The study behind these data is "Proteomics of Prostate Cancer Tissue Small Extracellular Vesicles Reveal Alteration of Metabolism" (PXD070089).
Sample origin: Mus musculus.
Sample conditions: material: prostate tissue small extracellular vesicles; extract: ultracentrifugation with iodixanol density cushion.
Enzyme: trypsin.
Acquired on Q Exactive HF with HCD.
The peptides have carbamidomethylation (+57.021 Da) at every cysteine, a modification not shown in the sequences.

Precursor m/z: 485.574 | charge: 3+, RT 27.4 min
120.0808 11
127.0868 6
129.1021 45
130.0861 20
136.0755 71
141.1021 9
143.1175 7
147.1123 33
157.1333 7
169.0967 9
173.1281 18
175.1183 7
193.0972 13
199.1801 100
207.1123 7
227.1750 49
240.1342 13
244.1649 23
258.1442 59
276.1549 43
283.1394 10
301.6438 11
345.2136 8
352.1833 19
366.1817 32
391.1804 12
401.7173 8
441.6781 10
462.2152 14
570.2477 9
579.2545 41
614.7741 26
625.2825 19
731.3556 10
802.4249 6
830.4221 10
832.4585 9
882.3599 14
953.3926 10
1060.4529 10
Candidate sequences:
1. LLAPGQEVYADEK with a sodium ion in place of a proton (+21.982 Da) (unlocalised) 90%
Neutral mass: 1453.700 Da
Identified fragments: y1-H2O+ (129.1021); y1-NH3+ (130.0861); immonium Y (136.0755); int AP-CO (141.1021); y1+ (147.1123); int AP (169.0967); a2+ (199.1801); b2+ (227.1750); y2-H2O+ (258.1442); y2+ (276.1549); int PGQ (283.1394); y3+ (391.1804); y4+ (462.2152); y10-H2O++ (570.2477); y10++ (579.2545); y11++ (614.7741); y5+ (625.2825); y9+ (1060.4529)